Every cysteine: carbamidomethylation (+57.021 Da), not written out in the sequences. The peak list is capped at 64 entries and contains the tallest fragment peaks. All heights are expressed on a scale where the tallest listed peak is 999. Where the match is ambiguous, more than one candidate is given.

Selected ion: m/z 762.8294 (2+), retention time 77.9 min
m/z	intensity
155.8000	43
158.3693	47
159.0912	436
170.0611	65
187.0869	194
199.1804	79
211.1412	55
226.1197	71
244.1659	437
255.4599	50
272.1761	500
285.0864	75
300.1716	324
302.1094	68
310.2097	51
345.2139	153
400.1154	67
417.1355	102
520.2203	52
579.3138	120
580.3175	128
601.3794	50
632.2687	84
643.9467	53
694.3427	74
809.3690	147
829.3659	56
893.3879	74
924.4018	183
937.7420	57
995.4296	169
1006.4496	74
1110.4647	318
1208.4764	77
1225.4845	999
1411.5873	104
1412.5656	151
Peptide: IWDDADDDFSTPK - very strong, 99%
Modified residues: none
Chemical formula: C67H93N15O26
Matched intensity: 67%
Bonds covered: 9 of 12
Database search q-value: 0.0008
Protein's organism: Ramazzottius varieornatus
Measured neutral mass: 1523.644 Da
Assignments:
y11	1225.4845
a2	272.1761
y2	244.1659
immonium W	159.0912
b2	300.1716
y10	1110.4647
y8	924.4018
y9	995.4296
y3	345.2139
y7	809.3690
y5	579.3138
y6	694.3427

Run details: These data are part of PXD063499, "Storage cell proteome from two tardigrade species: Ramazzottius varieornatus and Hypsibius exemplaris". Species in the dataset: Ramazzottius varieornatus and Hypsibius exemplaris. The sample: material: storage cells; treatment: starved 48 h. Digestion was done with trypsin. The mass spectrometer used was Orbitrap Exploris 480, with HCD as the fragmentation method.